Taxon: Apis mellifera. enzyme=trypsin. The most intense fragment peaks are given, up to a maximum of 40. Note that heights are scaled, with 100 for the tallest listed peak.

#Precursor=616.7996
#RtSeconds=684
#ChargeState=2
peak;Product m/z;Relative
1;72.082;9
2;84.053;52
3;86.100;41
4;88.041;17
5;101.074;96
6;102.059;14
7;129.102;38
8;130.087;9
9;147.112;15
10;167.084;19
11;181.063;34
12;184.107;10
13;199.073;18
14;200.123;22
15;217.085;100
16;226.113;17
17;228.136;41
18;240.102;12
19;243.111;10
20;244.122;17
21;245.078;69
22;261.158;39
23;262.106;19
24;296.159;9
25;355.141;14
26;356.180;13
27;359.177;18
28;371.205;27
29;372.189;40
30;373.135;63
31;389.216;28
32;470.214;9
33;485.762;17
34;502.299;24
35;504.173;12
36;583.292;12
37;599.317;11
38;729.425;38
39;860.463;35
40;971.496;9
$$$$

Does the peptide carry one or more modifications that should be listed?
Nope.

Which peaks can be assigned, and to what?
a1 (88.04) | imm. Q (101.07) | y1-H2O (129.10) | y1-NH3 (130.09) | y1 (147.11) | a2 (217.09) | internal LN (228.14) | internal QN (243.11) | b2 (245.08) | y2 (261.16) | internal MLN (359.18) | y3-H2O (371.21) | y3-NH3 (372.19) | b3 (373.14) | y3 (389.22) | y4 (502.30) | b4 (504.17) | y5-NH3 (599.32) | y6 (729.43) | y7 (860.46) | y8-NH3 (971.50)

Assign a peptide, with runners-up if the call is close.
DEQMLNIQNK, probability 99%

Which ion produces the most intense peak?
At m/z 217.085: a2, corresponding to the first 2 residues (DE), charge 1+, minus CO.

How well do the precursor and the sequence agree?
A theoretical m/z of 616.8006 puts the error at -1.7 ppm.

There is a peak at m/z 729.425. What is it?
Ion: y6. m/z: 729.425. Corresponds to the last 6 residues (LNIQNK), charge 1+.